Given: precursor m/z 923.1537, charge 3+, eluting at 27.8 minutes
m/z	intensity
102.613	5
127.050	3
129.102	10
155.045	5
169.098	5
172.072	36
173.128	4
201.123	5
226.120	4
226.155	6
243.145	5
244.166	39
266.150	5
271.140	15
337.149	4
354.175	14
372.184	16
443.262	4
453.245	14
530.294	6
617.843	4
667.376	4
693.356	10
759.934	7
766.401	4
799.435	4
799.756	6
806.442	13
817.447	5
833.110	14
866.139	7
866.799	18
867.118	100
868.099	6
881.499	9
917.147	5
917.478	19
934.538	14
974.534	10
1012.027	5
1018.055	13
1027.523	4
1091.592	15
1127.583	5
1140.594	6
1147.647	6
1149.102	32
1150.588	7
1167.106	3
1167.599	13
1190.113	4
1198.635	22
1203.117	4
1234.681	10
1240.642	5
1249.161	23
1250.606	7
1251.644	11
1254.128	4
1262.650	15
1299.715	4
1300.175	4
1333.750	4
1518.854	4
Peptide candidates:
#1 GNVTVDFSWKDGKVSNVKLYSAQPK [99%]
Molecular formula: C125H195N33O38 | Error: +1.9 ppm | Intensity explained: 60% | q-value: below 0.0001 | Source protein: Glycosyl hydrolase (Amuc_1120, B2UR61) | Protein's organism: Akkermansia muciniphila | Precursor neutral mass: 2766.439 Da
What each peak is:
102.613	5	n/a
127.050	3	n/a
129.102	10	y1-H2O
155.045	5	b2-NH3
169.098	5	n/a
172.072	36	b2
173.128	4	internal VT-CO
201.123	5	internal VT
226.120	4	internal QP
226.155	6	y2-H2O
243.145	5	a3
244.166	39	y2
266.150	5	n/a
271.140	15	b3
337.149	4	n/a
354.175	14	b4-H2O
372.184	16	b4
443.262	4	y4
453.245	14	b5-H2O
530.294	6	y5
617.843	4	y11 2+
667.376	4	y12 2+
693.356	10	y6
759.934	7	y14 2+
766.401	4	n/a
799.435	4	n/a
799.756	6	n/a
806.442	13	y7
817.447	5	y15 2+
833.110	14	y22 3+
866.139	7	n/a
866.799	18	n/a
867.118	100	n/a
868.099	6	n/a
881.499	9	y16 2+
917.147	5	prec-H2O 3+
917.478	19	n/a
934.538	14	y8
974.534	10	y17 2+
1012.027	5	n/a
1018.055	13	y18 2+
1027.523	4	n/a
1091.592	15	y19 2+
1127.583	5	n/a
1140.594	6	y20-NH3 2+
1147.647	6	y10
1149.102	32	y20 2+
1150.588	7	n/a
1167.106	3	n/a
1167.599	13	n/a
1190.113	4	b22-NH3 2+
1198.635	22	n/a
1203.117	4	n/a
1234.681	10	y11
1240.642	5	y22-NH3 2+
1249.161	23	y22 2+
1250.606	7	n/a
1251.644	11	n/a
1254.128	4	b23-NH3 2+
1262.650	15	b23 2+
1299.715	4	n/a
1300.175	4	n/a
1333.750	4	y12
1518.854	4	y14

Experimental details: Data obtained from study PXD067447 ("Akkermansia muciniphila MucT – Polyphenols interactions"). Species sampled: Akkermansia muciniphila ATCC BAA-835. Experimental condition: strain: MucT (ATCC BAA-835); material: cells; medium: basal medium; treatment: vehicle control; time: 21 h. The protease here was trypsin. Spectra from Orbitrap Exploris 480, fragmentation method HCD.